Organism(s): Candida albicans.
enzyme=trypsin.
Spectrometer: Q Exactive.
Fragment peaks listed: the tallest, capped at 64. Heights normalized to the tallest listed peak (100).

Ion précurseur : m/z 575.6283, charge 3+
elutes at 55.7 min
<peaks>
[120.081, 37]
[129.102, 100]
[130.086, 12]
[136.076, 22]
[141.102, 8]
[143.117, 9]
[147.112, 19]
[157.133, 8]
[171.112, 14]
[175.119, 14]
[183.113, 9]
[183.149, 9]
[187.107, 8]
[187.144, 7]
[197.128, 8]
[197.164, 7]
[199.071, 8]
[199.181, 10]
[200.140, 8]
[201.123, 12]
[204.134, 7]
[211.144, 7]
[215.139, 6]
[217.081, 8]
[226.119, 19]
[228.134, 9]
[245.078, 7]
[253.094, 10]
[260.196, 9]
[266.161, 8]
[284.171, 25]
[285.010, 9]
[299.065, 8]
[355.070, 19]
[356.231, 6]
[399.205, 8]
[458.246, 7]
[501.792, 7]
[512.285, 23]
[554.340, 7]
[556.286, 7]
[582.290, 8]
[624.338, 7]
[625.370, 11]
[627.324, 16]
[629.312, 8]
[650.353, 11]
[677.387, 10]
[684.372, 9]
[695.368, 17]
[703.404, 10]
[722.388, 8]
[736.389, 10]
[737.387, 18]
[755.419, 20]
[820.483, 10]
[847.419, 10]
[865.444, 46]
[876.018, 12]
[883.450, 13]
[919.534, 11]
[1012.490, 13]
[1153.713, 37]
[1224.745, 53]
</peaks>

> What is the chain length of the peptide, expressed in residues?
14 residues.

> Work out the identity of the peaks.
129.102 is y1-18; 865.444 is y7-18; 284.171 is y2; 512.285 is y4; 147.112 is y1; 737.387 is y6-17; 695.368 is b6-18; 883.450 is y7; 1012.490 is y8; 130.086 is y1-17; 625.370 is y5; 736.389 is y6-18; 684.372 is y11^2; 582.290 is b5-18; 266.161 is y2-18; 217.081 is a2; 399.205 is y3; 245.078 is b2; 356.231 is int. LNK

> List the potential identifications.
EDLNKLEEEIIDHK
Posterior probability: 0.99
Alternative assignments: none found

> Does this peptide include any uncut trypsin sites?
1 missed: after K5.